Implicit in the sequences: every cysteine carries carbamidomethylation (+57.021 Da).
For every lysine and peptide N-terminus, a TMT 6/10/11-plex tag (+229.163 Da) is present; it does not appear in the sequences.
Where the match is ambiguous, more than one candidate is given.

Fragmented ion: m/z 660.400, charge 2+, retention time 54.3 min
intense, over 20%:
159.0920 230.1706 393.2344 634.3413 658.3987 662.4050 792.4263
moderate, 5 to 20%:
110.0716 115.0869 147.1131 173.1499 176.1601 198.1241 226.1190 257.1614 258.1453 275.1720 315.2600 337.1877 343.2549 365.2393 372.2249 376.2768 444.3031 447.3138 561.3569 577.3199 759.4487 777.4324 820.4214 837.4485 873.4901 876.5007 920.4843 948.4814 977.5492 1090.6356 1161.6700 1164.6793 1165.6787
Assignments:
| m/z | ion |
|---|---|
| 376.2768 | y1+ |
| 447.3138 | y2+ |
| 561.3569 | y3+ |
| 662.4050 | y4+ |
| 777.4324 | y5+ |
| 876.5007 | y6+ |
| 977.5492 | y7+ |
| 343.2549 | b1+ |
| 444.3031 | b2+ |
| 658.3987 | b4+ |
| 759.4487 | b5+ |
| 873.4901 | b6+ |
| 315.2600 | a1+ |
| 230.1706 | whole tag |
Likeliest peptide: LTVDTNAK
ID confidence: very strong, 99%
Not ruled out: none found
Mods: only the fixed ones; Calculated mass: 1318.7862 Da; Matched intensity: 45%; Bonds covered: 7 of 7; Protein: Laminin subunit beta-1 (LanB1, P11046); Species: Drosophila melanogaster

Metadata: Species sampled: Drosophila melanogaster. Recorded for this sample: extract: iPOND streptavidin pull-down of EdU-labelled nascent chromatin; multiplexed conditions: EdU pulse and thymidine chase replicates. The enzyme used for digestion was trypsin. Peptide fragmentation: HCD.